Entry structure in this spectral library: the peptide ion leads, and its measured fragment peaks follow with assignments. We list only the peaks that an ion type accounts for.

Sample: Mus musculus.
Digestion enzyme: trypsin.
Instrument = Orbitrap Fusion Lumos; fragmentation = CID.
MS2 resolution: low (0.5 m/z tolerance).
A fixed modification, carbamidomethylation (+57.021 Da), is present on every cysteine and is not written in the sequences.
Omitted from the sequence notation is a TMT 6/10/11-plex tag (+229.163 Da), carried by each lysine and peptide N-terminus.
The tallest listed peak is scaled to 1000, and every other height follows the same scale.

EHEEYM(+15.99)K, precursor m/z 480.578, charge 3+
248.67 = 26 b2²⁺
262.11 = 36 y2²⁺
313.24 = 113 b3²⁺
343.71 = 139 y3²⁺
359.18 = 28 b1
376.21 = 231 y1
377.70 = 450 b4²⁺
459.32 = 1000 b5²⁺
474.59 = 272 precursor-H2O³⁺
496.24 = 141 b2
497.15 = 28 b2+i
523.32 = 189 y2
524.42 = 36 y2+i
532.86 = 120 b6²⁺
597.23 = 30 a3
625.32 = 68 b3
626.33 = 19 b3+i
686.34 = 111 y3
687.32 = 35 y3+i
754.39 = 99 b4
755.34 = 28 b4+i
815.36 = 21 y4
Match confidence: 99%